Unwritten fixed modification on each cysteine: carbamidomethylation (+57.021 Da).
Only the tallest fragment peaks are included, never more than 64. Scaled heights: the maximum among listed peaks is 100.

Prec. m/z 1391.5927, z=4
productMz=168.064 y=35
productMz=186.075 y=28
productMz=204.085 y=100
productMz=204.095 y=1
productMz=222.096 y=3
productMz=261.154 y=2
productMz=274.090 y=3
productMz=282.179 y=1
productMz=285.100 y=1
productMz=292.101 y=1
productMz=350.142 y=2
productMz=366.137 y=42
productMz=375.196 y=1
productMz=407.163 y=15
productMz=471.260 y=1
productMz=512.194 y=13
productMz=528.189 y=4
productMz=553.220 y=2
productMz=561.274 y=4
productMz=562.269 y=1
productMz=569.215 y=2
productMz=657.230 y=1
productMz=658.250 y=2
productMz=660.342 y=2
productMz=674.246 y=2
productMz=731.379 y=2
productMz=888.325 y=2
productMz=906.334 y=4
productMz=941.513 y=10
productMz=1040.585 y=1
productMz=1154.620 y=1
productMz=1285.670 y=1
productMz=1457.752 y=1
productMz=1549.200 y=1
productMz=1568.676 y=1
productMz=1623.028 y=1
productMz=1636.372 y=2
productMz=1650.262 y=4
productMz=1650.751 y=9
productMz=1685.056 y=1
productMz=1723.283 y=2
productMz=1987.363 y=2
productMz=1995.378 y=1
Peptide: M(ox)HYDQSQPPYYN(HexNAc6Hex5Fuc1NeuAc1)VTAMNVPIAVWNGGK at M+1
Match confidence: strong, 90%
Monoisotopic mass: 5561.3206 Da
Bond coverage: 12 of 26
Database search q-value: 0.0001
Neutral mass: 5562.342 Da (M+1 peak)
Order taken from the database: M1-H2, Y3-Q7, P8-V13, T14-A15, P19-I20, G25-K27
Matched peaks: 261.154 (y3), 375.196 (y4), 561.274 (y5), 660.342 (y6), 731.379 (y7), 941.513 (y9), 471.260 (y9^2), 1040.585 (y10), 1154.620 (y11), 1285.670 (y12), 1457.752 (y14), 285.100 (b2), 906.334 (b7), 888.325 (b7-H2O), 168.064 (HexNAc-2H2O oxonium), 186.075 (HexNAc-H2O oxonium), 204.085 (HexNAc oxonium), 274.090 (NeuAc-H2O oxonium), 292.101 (NeuAc oxonium), 366.137 (HexHexNAc oxonium), 512.194 (HexHexNAcFuc oxonium), 528.189 (Hex2HexNAc oxonium), 657.230 (HexHexNAcNeuAc oxonium), 1650.262 (Y1^2), 1723.283 (Y1+Fuc^2), 282.179 (PIA internal), 1650.751 (Y1^2 isotope)

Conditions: Protein digestion was performed with trypsin. MS2 fragmentation method: HCD.